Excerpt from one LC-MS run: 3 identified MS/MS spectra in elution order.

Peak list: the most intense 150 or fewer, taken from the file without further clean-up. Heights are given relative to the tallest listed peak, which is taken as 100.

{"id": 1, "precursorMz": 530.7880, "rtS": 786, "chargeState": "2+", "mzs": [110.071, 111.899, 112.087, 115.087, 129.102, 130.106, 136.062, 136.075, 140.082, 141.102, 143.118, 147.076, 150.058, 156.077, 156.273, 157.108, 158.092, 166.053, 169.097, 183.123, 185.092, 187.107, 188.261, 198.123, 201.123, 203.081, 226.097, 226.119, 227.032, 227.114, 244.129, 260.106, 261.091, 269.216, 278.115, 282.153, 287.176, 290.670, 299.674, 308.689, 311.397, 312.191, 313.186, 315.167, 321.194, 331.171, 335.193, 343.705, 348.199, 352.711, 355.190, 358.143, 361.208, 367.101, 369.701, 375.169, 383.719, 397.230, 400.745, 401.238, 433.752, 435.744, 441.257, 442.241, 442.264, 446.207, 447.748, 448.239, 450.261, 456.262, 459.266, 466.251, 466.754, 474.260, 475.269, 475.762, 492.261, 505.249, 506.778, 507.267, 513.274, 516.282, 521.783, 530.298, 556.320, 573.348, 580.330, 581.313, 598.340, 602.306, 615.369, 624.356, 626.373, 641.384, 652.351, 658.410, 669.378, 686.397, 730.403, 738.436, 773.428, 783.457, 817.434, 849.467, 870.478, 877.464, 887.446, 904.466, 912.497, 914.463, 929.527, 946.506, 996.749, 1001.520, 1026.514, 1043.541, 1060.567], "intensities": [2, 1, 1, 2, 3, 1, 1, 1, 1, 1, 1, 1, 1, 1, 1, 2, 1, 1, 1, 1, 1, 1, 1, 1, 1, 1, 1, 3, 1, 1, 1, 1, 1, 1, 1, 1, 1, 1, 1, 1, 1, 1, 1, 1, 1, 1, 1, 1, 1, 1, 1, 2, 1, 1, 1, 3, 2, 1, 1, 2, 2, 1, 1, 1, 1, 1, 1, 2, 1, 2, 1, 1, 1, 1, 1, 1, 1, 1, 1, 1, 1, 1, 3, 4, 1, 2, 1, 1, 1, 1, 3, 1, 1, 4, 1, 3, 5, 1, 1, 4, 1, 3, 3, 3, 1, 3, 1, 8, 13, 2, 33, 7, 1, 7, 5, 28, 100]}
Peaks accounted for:
- 150.058: y1
- 278.115: y2
- 375.169: y3
- 446.207: y4
- 602.306: y5
- 730.403: y6
- 817.434: y7
- 904.466: y8
- 331.171: b3
- 459.266: b4
- 615.369: b5
- 343.705: b6(2+)
- 783.457: b7
- 456.262: b8(2+)
- 260.106: y2-18
- 261.091: y2-17
- 358.143: y3-17
- 887.446: y8-17
- 227.114: b2-17
- 441.257: b4-18
- 442.241: b4-17
- 598.340: b5-17
- 299.674: b5-17(2+)
- 669.378: b6-17
- 335.193: b6-17(2+)
- 383.719: b7-17(2+)
- 447.748: b8-17(2+)
- 521.783: precursor-18(2+)
- 1060.567: precursor
- 112.087: immonium R-17
Candidate sequences:
- RSSKRAPQM (prob. 90%)

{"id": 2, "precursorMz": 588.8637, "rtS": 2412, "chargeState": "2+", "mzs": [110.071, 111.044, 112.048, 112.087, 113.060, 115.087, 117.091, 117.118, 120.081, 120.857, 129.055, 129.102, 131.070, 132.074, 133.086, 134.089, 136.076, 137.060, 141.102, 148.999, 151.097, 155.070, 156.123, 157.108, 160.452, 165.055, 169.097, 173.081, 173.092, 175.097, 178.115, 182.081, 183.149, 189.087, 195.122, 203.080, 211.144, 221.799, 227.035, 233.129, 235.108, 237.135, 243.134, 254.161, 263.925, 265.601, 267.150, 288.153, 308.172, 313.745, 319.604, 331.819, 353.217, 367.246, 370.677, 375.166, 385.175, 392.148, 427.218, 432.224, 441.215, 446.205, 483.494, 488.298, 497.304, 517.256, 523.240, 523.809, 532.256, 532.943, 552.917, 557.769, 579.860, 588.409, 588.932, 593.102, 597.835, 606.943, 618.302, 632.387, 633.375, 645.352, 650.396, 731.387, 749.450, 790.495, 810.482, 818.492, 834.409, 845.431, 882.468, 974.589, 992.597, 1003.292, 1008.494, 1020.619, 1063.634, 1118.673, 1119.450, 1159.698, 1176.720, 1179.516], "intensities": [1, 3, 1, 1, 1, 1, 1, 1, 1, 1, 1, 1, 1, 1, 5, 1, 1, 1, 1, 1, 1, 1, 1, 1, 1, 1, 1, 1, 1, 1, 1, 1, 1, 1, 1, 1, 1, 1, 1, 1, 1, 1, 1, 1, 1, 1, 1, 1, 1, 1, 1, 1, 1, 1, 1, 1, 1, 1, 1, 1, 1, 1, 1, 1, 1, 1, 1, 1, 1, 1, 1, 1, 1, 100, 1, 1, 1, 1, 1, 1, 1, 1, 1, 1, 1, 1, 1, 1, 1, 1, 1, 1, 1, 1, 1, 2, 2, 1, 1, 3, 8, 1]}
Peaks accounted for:
- 810.482: y8
- 1020.619: y10
- 254.161: b2
- 367.246: b3
- 650.396: b6
- 818.492: b8
- 974.589: b9
- 237.135: b2-17
- 632.387: b6-18
- 633.375: b6-17
- 790.495: a8
- 579.860: precursor-18(2+)
- 1176.720: precursor
- 112.087: immonium R-17
Candidate sequences:
- RPLPVSPARAL (prob. 90%)

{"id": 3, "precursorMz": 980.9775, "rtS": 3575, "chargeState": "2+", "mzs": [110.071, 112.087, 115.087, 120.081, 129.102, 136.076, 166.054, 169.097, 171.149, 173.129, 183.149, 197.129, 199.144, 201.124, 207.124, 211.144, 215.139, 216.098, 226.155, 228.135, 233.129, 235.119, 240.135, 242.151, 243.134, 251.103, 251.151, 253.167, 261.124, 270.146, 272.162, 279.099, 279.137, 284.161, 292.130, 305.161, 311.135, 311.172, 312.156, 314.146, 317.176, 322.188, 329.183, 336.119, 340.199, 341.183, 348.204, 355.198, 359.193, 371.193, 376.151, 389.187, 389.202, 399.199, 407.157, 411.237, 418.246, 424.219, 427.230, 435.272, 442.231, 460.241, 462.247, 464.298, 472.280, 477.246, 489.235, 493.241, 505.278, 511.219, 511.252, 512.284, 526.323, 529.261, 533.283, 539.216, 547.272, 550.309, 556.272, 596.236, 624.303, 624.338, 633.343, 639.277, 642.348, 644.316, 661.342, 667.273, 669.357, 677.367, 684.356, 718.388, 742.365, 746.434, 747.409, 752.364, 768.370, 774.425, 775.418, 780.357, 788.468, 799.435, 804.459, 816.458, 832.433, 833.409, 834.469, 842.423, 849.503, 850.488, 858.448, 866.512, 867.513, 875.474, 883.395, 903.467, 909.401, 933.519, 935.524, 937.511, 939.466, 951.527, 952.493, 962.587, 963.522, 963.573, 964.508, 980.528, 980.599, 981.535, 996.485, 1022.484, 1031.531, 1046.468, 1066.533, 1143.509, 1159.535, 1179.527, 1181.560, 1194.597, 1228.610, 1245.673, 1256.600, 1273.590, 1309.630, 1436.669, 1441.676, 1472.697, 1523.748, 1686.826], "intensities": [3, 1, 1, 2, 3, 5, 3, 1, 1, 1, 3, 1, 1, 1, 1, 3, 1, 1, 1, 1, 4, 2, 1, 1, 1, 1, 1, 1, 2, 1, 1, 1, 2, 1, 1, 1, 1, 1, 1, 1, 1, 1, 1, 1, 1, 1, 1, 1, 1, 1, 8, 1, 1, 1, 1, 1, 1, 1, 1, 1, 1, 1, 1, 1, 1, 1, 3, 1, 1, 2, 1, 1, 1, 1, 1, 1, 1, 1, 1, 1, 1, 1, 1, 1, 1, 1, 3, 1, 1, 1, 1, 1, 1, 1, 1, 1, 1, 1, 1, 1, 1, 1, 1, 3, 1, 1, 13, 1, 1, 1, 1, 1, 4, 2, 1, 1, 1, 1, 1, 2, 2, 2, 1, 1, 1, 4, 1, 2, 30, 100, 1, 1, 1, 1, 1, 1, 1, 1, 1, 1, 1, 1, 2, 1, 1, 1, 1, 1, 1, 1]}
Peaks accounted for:
- 166.054: y1
- 279.137: y2
- 842.423: y7
- 939.466: y8
- 211.144: b2
- 489.235: b4
- 780.357: b7
- 1022.484: b9
- 1256.600: b11
- 742.365: b13(2+)
- 215.139: y2-64
- 389.187: y3-18
- 875.474: y8-64
- 1523.748: y14-64
- 183.149: a2
- 752.364: a7
- 242.151: int(GAL)
- 292.130: int(YGA)
- 314.146: int(NAQ)
- 336.119: int(DYG)
- 348.204: int(PHI)
- 371.193: int(GALE)
- 376.151: int(PYD)
- 407.157: int(DYGA)
- 427.230: int(INAQ)
- 462.247: int(PHIN)
- 477.246: int(LEPH)
- 533.283: int(PHINA)
- 539.216: int(PYDY)
- 596.236: int(PYDYG)
- 661.342: int(PHINAQ)
- 667.273: int(PYDYGA)
- 110.071: immonium H
- 136.076: immonium Y
Candidate sequences:
- LPYDYGALEPHINAQIM(ox) (prob. 99%)

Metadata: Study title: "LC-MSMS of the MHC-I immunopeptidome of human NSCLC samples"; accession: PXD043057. The origin of the sample is Homo sapiens. Experimental condition: material: lung tumor tissue; clinical group: non-small cell lung carcinoma; extract: MHC class I immunoprecipitation (W6/32), eluted peptides. The analysis was done without digesting the sample with a protease. Instrument for these spectra: orbitrap.